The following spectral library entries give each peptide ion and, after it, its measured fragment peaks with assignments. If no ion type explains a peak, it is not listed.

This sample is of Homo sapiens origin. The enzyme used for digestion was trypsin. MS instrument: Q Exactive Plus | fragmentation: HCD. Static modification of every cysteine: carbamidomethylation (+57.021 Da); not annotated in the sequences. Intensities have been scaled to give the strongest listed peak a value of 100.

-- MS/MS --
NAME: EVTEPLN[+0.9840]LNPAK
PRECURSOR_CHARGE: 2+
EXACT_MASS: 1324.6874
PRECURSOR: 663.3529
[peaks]
129.102,"72.9" "y1-18"
147.113,"10.4" "y1"
201.123,"53.3" "a2"
211.108,"10.0" "b2-18"
229.118,"24.7" "b2"
312.155,"24.3" "b3-18"
315.204,"20.6" "y3"
429.244,"9.4" "y4"
434.250,"35.7" "y8(2+)"
542.334,"19.4" "y5"
657.357,"30.1" "y6"
770.435,"8.0" "y7"
867.493,"100.0" "y8"
996.528,"8.9" "y9"
1097.584,"25.8" "y10"
Probability correct: 99%

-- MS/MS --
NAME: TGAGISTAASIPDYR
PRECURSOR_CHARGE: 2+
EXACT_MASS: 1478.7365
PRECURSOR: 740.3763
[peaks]
129.066,"17.4" "internal GA"
136.076,"19.9" "immonium Y"
159.077,"13.2" "b2"
175.120,"10.9" "y1"
230.112,"10.4" "b3"
269.123,"9.3" "b4-18"
287.136,"39.5" "b4"
338.182,"51.4" "y2"
372.226,"30.2" "a5"
400.222,"7.9" "b5"
469.241,"10.7" "b6-18"
533.235,"9.4" "y4-17"
550.263,"52.0" "y4"
641.323,"9.6" "b8-18"
730.380,"8.0" "b9"
750.378,"27.1" "y6"
821.410,"48.0" "y7"
892.457,"34.0" "y8"
993.509,"38.8" "y9"
1080.531,"100.0" "y10"
Probability correct: 99%